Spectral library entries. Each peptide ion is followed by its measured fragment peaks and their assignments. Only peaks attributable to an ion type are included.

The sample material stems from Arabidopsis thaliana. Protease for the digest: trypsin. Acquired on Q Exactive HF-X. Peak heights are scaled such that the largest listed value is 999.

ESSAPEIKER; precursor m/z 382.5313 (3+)
175.119 112 y1
199.072 109 b2-H2O
386.222 999 y6²⁺
421.740 207 y7²⁺
432.257 149 y3
545.341 281 y4
674.381 229 y5
771.437 228 y6
Confidence in the match: 0.99

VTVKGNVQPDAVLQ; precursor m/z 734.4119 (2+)
129.066 136 y1-H2O
130.050 544 y1-NH3
147.076 921 y1
173.129 134 a2
183.113 139 b2-H2O
201.124 201 b2
260.161 821 y2
284.124 727 int. PDA
383.192 299 int. PDAV
399.234 102 int. VKGN
413.742 269 b8²⁺
496.273 107 int. PDAVL
519.782 194 b10²⁺
555.297 183 b11²⁺
599.348 175 b6
642.343 126 y6
698.418 254 b7
809.445 115 b8-NH3
826.476 999 b8
1109.599 397 b11
1208.663 230 b12
Confidence in the match: 0.99